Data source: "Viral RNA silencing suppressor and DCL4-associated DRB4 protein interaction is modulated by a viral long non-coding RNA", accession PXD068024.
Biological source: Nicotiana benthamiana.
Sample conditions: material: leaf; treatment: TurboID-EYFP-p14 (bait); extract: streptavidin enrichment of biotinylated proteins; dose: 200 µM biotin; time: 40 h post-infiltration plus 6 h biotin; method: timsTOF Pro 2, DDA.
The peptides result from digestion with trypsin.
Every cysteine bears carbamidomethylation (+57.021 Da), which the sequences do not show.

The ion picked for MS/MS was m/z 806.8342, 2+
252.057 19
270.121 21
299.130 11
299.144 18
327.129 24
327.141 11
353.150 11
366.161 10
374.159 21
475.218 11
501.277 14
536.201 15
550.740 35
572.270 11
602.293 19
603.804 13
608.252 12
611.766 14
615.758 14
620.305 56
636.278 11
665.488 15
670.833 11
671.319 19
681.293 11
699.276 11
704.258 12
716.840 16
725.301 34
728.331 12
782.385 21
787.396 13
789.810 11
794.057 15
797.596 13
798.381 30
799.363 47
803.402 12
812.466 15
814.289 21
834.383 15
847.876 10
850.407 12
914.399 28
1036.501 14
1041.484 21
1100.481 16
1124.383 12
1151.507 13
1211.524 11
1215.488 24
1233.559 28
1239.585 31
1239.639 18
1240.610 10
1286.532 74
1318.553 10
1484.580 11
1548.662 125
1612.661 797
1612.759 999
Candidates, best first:
* YYADGEDAYDM[+15.9949]RK | probable
Mods: oxidation on M11
Calculated monoisotopic mass: 1611.6511 Da
Share of listed intensity explained: 39%
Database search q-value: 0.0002
Precursor neutral mass: 1611.654 Da
Order not shown by the fragments: G5-E6, Y9-K13
Fragment ions:
mz,ion
299.144,a2
327.129,b2
501.277,y4-CH4SO
550.740,y9^2
608.252,y10^2
699.276,b6
725.301,y12^2
728.331,y5
799.363,y6
814.289,b7
850.407,y7-CH4SO
914.399,y7
1100.481,y9
1215.488,y10
1286.532,y11
1612.661,precursor